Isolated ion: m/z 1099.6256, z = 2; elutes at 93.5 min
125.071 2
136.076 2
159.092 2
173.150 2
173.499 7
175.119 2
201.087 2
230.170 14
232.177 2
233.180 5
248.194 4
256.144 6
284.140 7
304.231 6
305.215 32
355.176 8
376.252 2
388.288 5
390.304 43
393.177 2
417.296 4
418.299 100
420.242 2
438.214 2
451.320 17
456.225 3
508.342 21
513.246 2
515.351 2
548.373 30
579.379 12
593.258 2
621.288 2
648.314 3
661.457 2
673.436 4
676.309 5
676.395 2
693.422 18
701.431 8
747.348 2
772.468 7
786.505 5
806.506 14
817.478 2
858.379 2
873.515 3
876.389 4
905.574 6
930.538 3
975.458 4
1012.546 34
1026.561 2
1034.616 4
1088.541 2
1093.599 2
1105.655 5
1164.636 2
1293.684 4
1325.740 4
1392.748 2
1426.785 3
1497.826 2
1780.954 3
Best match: [+304.2071]-LPWATGYAEVINAGK[+304.2071] (near certain)
Molecular formula: C90[13C]14H162N20[15N]4O27; Theoretical neutral mass: 2197.2392 Da; Mass error: -1.2 ppm; Explained intensity: 70%; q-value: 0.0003; Neutral mass: 2197.237 Da
Fragment annotation: 418.299 b1 | 390.304 a1 | 305.215 whole tag | 508.342 y2 | 693.422 y4 | 451.320 y1 | 806.506 y5 | 579.379 y3 | 701.431 b3 | 355.176 internal PWA | 284.140 internal PW | 772.468 b4 | 905.574 y6 | 256.144 internal PW-CO | 1105.655 y8 | 676.309 internal PWATGY | 1034.616 y7 | 673.436 a3 | 1325.740 y10 | 1293.684 b9 | 456.225 internal PWAT | 873.515 b5 | 1426.785 y11 | 1780.954 y14 | 930.538 b6 | 515.351 b2 | 1497.826 y12 | 159.092 immonium W | 1392.748 b10 | 1093.599 b7 | 136.076 immonium Y | 513.246 internal PWATG | 676.395 y4-NH3 | 1164.636 b8 | 201.087 internal AE | 393.177 internal ATGY

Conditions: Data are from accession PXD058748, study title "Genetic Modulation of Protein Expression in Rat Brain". Sample origin: Rattus norvegicus. Recorded for this sample: material: whole brain. Proteolysis: trypsin. Spectra were recorded on Orbitrap Fusion using HCD fragmentation.